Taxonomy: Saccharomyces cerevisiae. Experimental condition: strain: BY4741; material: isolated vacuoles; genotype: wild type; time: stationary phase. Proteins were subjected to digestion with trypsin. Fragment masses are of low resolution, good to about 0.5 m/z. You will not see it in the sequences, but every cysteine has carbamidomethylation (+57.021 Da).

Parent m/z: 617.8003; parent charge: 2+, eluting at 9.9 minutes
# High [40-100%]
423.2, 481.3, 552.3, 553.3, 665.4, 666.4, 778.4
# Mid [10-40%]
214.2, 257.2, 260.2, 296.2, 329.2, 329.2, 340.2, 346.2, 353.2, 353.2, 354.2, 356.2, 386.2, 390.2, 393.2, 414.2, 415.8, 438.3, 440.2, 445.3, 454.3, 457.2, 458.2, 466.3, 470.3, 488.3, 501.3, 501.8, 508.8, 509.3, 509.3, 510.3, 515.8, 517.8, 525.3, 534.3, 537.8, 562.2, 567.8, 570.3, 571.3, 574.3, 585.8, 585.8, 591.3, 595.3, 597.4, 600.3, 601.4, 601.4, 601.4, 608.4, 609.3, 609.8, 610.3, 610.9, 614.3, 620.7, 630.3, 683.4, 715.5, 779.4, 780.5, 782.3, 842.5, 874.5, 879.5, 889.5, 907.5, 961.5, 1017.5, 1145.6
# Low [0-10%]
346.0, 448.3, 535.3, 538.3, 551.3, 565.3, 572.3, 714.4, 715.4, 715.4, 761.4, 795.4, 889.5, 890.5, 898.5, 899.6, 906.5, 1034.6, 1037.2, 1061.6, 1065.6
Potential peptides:
1. AEQQLIEM(ox)EK: 99%
Chemical formula: C51H87N13O20S; Matched intensity: 34%; From protein: Mitochondrial import receptor subunit TOM22 (TOM22, P49334); Organism: Saccharomyces cerevisiae; Observed mass: 1233.586 Da; Termini: one end was not made by the enzyme
Peak annotations: 552.3 [y4] | 778.4 [y6] | 665.4 [y5] | 666.4 [y5 13C] | 553.3 [y4 13C] | 423.2 [y3] | 570.3 [b5] | 534.3 [y4-H2O] | 329.2 [b3] | 457.2 [b4] | 889.5 [y7-NH3] | 517.8 [y8^2] | 440.2 [b4-NH3] | 683.4 [b6] | 779.4 [y6 13C] | 1145.6 [y9-H2O] | 571.3 [b5 13C] | 1017.5 [y8-NH3] | 795.4 [b7-NH3] | 906.5 [y7] | 890.5 [y7-NH3 13C] | 1034.6 [y8] | 761.4 [y6-NH3]